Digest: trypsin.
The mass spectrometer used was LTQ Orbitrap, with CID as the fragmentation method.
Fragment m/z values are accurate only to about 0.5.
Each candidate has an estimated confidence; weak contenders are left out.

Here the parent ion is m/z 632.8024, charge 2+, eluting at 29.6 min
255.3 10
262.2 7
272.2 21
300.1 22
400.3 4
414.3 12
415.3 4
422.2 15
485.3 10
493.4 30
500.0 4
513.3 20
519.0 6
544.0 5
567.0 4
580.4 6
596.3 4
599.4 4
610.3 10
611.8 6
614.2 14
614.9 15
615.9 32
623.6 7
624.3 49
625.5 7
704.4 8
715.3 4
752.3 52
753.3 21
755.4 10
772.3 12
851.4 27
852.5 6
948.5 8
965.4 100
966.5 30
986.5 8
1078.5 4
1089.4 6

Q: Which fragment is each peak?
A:
262.2 y2 +SR
422.2 y3 +C(cam)
493.4 y4 +A
624.3 y5 +M
752.3 y6 +Q
851.4 y7 +V
965.4 y8 +N
1078.5 y9 +L
300.1 b2 +WL
414.3 b3 +N
513.3 b4 +V
772.3 b6 +QM
948.5 y8-17
755.4 b6-17
986.5 b8-17
272.2 a2
485.3 a4
415.3 b3 iso1
625.5 y5 iso1
753.3 y6 iso1
852.5 y7 iso1
966.5 y8 iso1

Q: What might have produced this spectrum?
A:
* WLNVQMAC(cam)SR (0.99)

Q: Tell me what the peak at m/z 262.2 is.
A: m/z 262.2 is assigned as y2, that is, the last 2 residues (SR), charge 1+.

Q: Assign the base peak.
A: It is y8 at m/z 965.4: the last 8 residues (NVQMACSR), charge 1+.

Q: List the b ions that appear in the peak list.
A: b2, b3, b4 and b6.

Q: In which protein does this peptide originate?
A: Flagellar attachment zone protein 1 conserved domain-containing protein (Tb09.160.1160, Q38FS0), residues 243 to 252 (other genes whose proteins hold it: 1).